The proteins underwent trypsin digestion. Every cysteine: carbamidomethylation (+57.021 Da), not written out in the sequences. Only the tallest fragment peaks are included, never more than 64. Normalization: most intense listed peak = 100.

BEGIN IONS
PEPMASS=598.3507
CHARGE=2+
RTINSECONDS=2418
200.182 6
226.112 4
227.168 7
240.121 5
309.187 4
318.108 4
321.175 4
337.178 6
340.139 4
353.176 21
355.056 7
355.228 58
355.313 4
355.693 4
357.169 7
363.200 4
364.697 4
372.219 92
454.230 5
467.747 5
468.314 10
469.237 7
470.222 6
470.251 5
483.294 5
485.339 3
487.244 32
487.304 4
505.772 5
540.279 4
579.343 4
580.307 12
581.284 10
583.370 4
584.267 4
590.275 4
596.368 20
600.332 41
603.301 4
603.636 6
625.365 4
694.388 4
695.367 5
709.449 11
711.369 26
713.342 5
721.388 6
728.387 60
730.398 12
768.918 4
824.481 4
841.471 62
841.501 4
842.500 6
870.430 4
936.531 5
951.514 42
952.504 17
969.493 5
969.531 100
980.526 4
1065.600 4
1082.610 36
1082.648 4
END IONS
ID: IIQIQIDPQK [almost certain]
Mods: none
Precursor error: -8.7 ppm
Share of listed intensity explained: 73%
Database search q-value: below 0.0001
Observed mass: 1194.687 Da
Order taken from the database: P8-K10
Ion assignments:
b3: 355.228
y6-H2O(2+): 355.693
y6(2+): 364.697
y3: 372.219
b4: 468.314
y4-H2O: 469.237
y4-NH3: 470.222
y4: 487.244
b5-NH3: 579.343
b5: 596.368
y5: 600.332
b6: 709.449
y6-NH3: 711.369
y6: 728.387
b7: 824.481
y7: 841.471
y8-H2O: 951.514
y8-NH3: 952.504
y8: 969.531
y9-NH3: 1065.600
y9: 1082.610